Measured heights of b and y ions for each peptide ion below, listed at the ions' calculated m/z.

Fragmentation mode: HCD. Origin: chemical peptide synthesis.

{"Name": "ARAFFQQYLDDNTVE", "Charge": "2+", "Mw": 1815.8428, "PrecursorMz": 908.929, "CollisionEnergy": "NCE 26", "peaks": [[148.060,113,"y1"],[228.146,69,"b2"],[247.129,353,"y2"],[299.183,37,"b3"],[348.177,53,"y3"],[425.222,28,"b7^2+"],[446.251,126,"b4"],[462.219,24,"y4"],[506.754,69,"b8^2+"],[563.296,45,"b9^2+"],[593.319,208,"b5"],[620.809,41,"b10^2+"],[678.323,87,"b11^2+"],[692.273,13,"y6"],[721.378,335,"b6"],[735.344,105,"b12^2+"],[785.868,999,"b13^2+"],[805.357,69,"y7"],[835.402,80,"b14^2+"],[849.437,431,"b7"],[968.421,37,"y8"],[1012.500,420,"b8"],[1096.479,18,"y9"],[1125.584,517,"b9"],[1224.538,23,"y10"],[1240.611,303,"b10"],[1355.638,230,"b11"],[1469.681,180,"b12"],[1570.729,196,"b13"],[1669.797,12,"b14"]]}

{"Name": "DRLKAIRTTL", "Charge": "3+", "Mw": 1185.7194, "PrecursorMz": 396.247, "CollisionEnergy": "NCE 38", "peaks": [[132.102,205,"y1"],[233.150,60,"y2"],[257.161,12,"b4^2+"],[272.135,999,"b2"],[292.679,142,"b5^2+"],[334.197,18,"y3"],[349.221,13,"b6^2+"],[385.219,205,"b3"],[427.272,98,"b7^2+"],[477.796,29,"b8^2+"],[490.298,467,"y4"],[513.314,319,"b4"],[528.320,19,"b9^2+"],[584.352,75,"b5"],[603.382,426,"y5"],[674.420,527,"y6"],[697.436,39,"b6"],[802.515,31,"y7"]]}

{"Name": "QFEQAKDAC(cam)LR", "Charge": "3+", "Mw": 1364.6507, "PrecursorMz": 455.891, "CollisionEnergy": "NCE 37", "peaks": [[175.119,297,"y1"],[288.203,130,"y2"],[317.652,73,"y5^2+"],[381.700,68,"y6^2+"],[405.177,41,"b3"],[417.219,49,"y7^2+"],[448.234,239,"y3"],[481.248,8,"y8^2+"],[519.271,685,"y4"],[545.769,11,"y9^2+"],[634.298,999,"y5"],[762.393,217,"y6"],[833.430,195,"y7"],[961.488,20,"y8"]]}

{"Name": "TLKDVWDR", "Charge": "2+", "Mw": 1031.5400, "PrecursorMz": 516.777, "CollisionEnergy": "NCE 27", "peaks": [[175.119,140,"y1"],[215.139,181,"b2"],[290.146,24,"y2"],[343.234,18,"b3"],[409.711,999,"y6^2+"],[458.261,87,"b4"],[466.253,171,"y7^2+"],[476.225,132,"y3"],[557.329,46,"b5"],[575.294,178,"y4"],[690.321,493,"y5"],[743.409,10,"b6"],[818.416,482,"y6"],[858.436,35,"b7"],[931.500,10,"y7"]]}

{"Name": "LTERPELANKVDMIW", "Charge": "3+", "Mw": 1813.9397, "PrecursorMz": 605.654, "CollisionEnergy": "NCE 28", "peaks": [[205.097,999,"y1"],[215.139,638,"b2"],[318.181,99,"y2"],[500.283,123,"b4"],[576.822,94,"b10^2+"],[626.356,137,"b11^2+"],[658.339,48,"y11^2+"],[683.870,399,"b12^2+"],[726.378,200,"b6"],[736.390,71,"y12^2+"],[749.390,354,"b13^2+"],[805.932,166,"b14^2+"],[839.462,171,"b7"],[851.435,129,"y14^2+"],[910.499,243,"b8"],[976.492,41,"y8"],[1024.542,236,"b9"],[1152.637,58,"b10"],[1366.733,38,"b12"]]}

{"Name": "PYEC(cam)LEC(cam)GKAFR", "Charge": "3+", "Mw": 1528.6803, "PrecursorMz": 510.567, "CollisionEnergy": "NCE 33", "peaks": [[175.119,301,"y1"],[261.123,401,"b2"],[261.163,21,"y4^2+"],[289.674,61,"y5^2+"],[322.187,208,"y2"],[369.689,378,"y6^2+"],[390.166,223,"b3"],[393.224,686,"y3"],[434.211,135,"y7^2+"],[490.753,248,"y8^2+"],[521.319,190,"y4"],[550.197,303,"b4"],[570.768,939,"y9^2+"],[578.341,741,"y5"],[635.289,939,"y10^2+"],[663.281,122,"b5"],[716.821,986,"y11^2+"],[738.372,999,"y6"],[792.323,62,"b6"],[867.414,847,"y7"],[980.498,452,"y8"],[1140.529,302,"y9"],[1269.571,26,"y10"]]}

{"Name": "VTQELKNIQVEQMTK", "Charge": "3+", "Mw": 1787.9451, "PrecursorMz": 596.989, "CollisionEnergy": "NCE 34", "peaks": [[147.113,360,"y1"],[201.123,541,"b2"],[248.160,537,"y2"],[379.201,381,"y3"],[458.225,99,"b4"],[507.260,339,"y4"],[571.309,35,"b5"],[609.829,369,"y10^2+"],[636.302,673,"y5"],[666.371,216,"y11^2+"],[699.404,38,"b6"],[730.893,245,"y12^2+"],[735.371,999,"y6"],[794.922,162,"y13^2+"],[813.446,173,"b7"],[845.446,390,"y14^2+"],[863.429,477,"y7"],[976.513,365,"y8"],[1054.589,42,"b9"],[1090.556,560,"y9"],[1218.651,111,"y10"],[1331.735,107,"y11"]]}

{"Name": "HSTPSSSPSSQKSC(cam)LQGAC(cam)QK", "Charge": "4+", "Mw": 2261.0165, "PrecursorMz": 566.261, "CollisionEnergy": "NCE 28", "peaks": [[147.113,72,"y1"],[225.098,77,"b2"],[326.146,110,"b3"],[435.202,71,"y3"],[506.239,58,"y4"],[510.231,122,"b5"],[526.917,822,"y14^3+"],[555.928,56,"y15^3+"],[563.261,281,"y5"],[590.284,96,"y10^2+"],[597.263,132,"b6"],[654.313,62,"y11^2+"],[684.295,280,"b7"],[691.319,127,"y6"],[697.829,241,"y12^2+"],[741.345,462,"y13^2+"],[789.872,999,"y14^2+"],[804.403,78,"y7"],[964.434,44,"y8"],[1051.466,86,"y9"]]}

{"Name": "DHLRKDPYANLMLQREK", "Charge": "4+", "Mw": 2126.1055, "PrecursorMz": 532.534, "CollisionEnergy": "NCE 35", "peaks": [[127.050,6,"b2^2+"],[147.113,338,"y1"],[253.093,595,"b2"],[261.643,32,"b4^2+"],[276.155,34,"y2"],[280.661,24,"y4^2+"],[325.690,385,"b5^2+"],[337.203,174,"y5^2+"],[366.177,120,"b3"],[383.204,999,"b6^2+"],[402.723,117,"y6^2+"],[404.204,86,"b10^3+"],[431.730,43,"b7^2+"],[441.898,17,"b11^3+"],[454.911,86,"y11^3+"],[459.265,63,"y7^2+"],[493.254,19,"y12^3+"],[513.262,46,"b8^2+"],[516.287,74,"y8^2+"],[522.278,56,"b4"],[523.273,52,"b13^3+"],[548.780,249,"b9^2+"],[551.805,139,"y9^2+"],[560.315,548,"y4"],[587.986,17,"y14^3+"],[605.802,512,"b10^2+"],[625.680,130,"y15^3+"],[633.337,143,"y10^2+"],[650.373,56,"b5"],[662.344,295,"b11^2+"],[671.367,18,"y16^3+"],[673.399,917,"y5"],[681.864,421,"y11^2+"],[727.864,46,"b12^2+"],[765.400,94,"b6"],[803.424,20,"y13^2+"],[804.440,319,"y6"],[917.524,58,"y7"],[1031.567,41,"y8"],[1102.604,48,"y9"]]}

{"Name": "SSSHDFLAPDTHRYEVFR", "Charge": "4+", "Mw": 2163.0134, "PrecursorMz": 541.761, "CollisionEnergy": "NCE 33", "peaks": [[175.071,8,"b2"],[175.119,67,"y1"],[257.598,3,"b5^2+"],[322.187,11,"y2"],[331.132,9,"b6^2+"],[336.179,8,"y7^3+"],[369.861,24,"y8^3+"],[387.674,14,"b7^2+"],[399.162,19,"b4"],[408.204,3,"y9^3+"],[421.256,47,"y3"],[423.193,9,"b8^2+"],[435.235,34,"y6^2+"],[440.555,284,"y10^3+"],[464.234,11,"y11^3+"],[503.764,64,"y7^2+"],[514.189,118,"b5"],[550.298,13,"y4"],[554.288,468,"y8^2+"],[611.802,303,"y9^2+"],[634.980,9,"y15^3+"],[660.328,999,"y10^2+"],[661.258,138,"b6"],[663.990,6,"y16^3+"],[693.001,4,"y17^3+"],[695.847,185,"y11^2+"],[713.362,41,"y5"],[752.389,32,"y12^2+"],[774.342,174,"b7"],[825.923,19,"y13^2+"],[845.379,52,"b8"],[883.436,27,"y14^2+"]]}

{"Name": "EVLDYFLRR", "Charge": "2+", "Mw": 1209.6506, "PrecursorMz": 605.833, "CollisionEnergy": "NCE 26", "peaks": [[175.119,153,"y1"],[229.118,109,"b2"],[296.190,6,"y4^2+"],[331.220,12,"y2"],[342.202,12,"b3"],[377.722,999,"y5^2+"],[435.235,38,"y6^2+"],[444.304,12,"y3"],[457.229,39,"b4"],[491.777,95,"y7^2+"],[541.311,184,"y8^2+"],[591.373,15,"y4"],[620.293,5,"b5"],[754.436,35,"y5"],[767.361,2,"b6"],[869.463,17,"y6"],[982.547,13,"y7"],[1036.546,60,"b8"]]}

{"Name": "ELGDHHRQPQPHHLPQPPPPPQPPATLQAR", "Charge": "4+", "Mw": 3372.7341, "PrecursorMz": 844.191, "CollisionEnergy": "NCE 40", "peaks": [[175.119,201,"y1"],[243.134,32,"b2"],[378.722,152,"y7^2+"],[427.248,307,"y8^2+"],[487.299,67,"y4"],[523.919,91,"b13^3+"],[561.613,49,"b14^3+"],[588.330,335,"y11^2+"],[588.346,335,"y5"],[599.789,80,"b10^2+"],[636.651,301,"b16^3+"],[636.857,104,"y12^2+"],[659.383,128,"y6"],[716.845,336,"b12^2+"],[756.436,472,"y7"],[785.375,432,"b13^2+"],[841.917,494,"b14^2+"],[845.401,389,"b7"],[853.489,999,"y8"],[890.443,89,"b15^2+"],[954.472,298,"b16^2+"],[981.548,83,"y9"],[1078.600,448,"y10"],[1175.653,297,"y11"],[1198.571,112,"b10"],[1272.706,142,"y12"],[1432.683,99,"b12"]]}